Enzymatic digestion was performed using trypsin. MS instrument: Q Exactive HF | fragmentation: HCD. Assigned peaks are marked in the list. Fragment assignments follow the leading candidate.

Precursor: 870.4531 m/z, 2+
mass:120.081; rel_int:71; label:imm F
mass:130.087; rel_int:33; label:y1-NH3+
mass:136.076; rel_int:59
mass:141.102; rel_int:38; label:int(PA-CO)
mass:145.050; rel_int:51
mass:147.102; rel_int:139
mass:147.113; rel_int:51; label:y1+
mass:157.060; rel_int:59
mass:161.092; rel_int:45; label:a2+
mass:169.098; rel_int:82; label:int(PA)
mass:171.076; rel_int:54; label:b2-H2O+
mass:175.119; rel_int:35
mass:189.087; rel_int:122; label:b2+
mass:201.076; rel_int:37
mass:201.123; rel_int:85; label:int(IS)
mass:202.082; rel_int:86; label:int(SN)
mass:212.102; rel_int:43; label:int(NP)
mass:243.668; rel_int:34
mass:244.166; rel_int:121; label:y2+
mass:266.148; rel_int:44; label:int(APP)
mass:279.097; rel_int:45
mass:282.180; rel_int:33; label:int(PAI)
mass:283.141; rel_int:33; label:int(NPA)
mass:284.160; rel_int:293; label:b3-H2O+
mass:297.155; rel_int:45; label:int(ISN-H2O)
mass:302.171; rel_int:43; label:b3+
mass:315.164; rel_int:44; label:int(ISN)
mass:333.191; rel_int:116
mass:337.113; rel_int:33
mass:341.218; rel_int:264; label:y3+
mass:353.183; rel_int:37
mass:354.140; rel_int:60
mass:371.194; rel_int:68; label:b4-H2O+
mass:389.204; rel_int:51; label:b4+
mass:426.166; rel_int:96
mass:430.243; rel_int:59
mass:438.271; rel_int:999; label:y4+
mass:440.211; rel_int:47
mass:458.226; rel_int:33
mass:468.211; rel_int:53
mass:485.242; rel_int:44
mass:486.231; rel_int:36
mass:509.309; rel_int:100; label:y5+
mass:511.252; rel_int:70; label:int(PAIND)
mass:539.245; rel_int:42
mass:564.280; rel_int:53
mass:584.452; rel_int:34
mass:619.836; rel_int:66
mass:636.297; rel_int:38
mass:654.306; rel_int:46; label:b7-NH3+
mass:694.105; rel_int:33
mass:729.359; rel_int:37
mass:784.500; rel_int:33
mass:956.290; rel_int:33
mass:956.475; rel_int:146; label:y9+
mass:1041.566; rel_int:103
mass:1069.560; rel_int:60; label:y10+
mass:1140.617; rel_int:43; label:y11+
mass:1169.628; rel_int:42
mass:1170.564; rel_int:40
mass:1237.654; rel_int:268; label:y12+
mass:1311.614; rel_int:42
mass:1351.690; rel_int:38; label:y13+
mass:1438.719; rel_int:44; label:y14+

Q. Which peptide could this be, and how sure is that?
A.
#1 STISNPAINDAFAPPPK (0.99)